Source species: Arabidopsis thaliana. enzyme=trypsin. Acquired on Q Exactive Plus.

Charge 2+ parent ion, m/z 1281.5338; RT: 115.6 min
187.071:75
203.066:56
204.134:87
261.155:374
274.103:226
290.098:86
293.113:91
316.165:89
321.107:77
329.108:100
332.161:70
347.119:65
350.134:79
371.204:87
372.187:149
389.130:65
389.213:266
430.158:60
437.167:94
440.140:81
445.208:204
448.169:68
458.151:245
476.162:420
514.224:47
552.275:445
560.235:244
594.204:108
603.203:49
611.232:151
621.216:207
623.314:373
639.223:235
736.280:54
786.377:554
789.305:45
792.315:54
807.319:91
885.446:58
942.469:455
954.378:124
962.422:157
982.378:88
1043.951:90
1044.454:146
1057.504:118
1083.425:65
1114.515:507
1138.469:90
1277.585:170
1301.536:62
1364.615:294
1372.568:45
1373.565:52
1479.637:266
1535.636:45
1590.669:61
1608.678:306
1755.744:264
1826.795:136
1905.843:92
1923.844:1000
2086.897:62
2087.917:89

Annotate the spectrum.
ion	m/z
y2 +GK	204.13
y3 +G	261.16
y4 +Q	389.21
y5 +Y	552.28
y6 +A	623.31
y7 +Y	786.38
y8 +V	885.45
y9 +G	942.47
y10 +D	1057.50
y11 +G	1114.52
y12 +Y	1277.59
y13 +S	1364.62
y14 +D	1479.64
y15 +E	1608.68
y16 +F	1755.74
y17 +A	1826.80
y18 +P	1923.84
y18(2+)	962.42
y19 +Y	2086.90
y19(2+)	1043.95
b2 +SD	203.07
b3 +S	290.10
b4 +G	347.12
b5 +E	476.16
b6 +Y	639.22
b7 +P	736.28
b8 +A	807.32
b9 +F	954.38
b10 +E	1083.43
y4-H2O	371.20
y4-NH3	372.19
y15-H2O	1590.67
y18-H2O	1905.84
b4-H2O	329.11
b5-H2O	458.15
b6-H2O	621.22
b8-H2O	789.31
a5	448.17
a6	611.23
internal-GE	187.07
internal-SGE	274.10
internal-EY	293.11
internal-PAF	316.17
internal-YPA	332.16
internal-GEY	350.13
internal-DSGE	389.13
internal-SGEY	437.17
internal-PAFE	445.21
internal-PAFED	560.24
y19(2+) M+1	1044.45
y19 M+1	2087.92

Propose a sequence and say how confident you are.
{"SDSGEYPAFEDSYGDGVYAYQGGK": 0.99}

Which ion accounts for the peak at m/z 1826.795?
Assignment for m/z 1826.795: y17, i.e. the last 17 residues (AFEDSYGDGVYAYQGGK), charge 1+.

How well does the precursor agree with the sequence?
The theoretical m/z is 1281.5326, which gives an error of +0.9 ppm.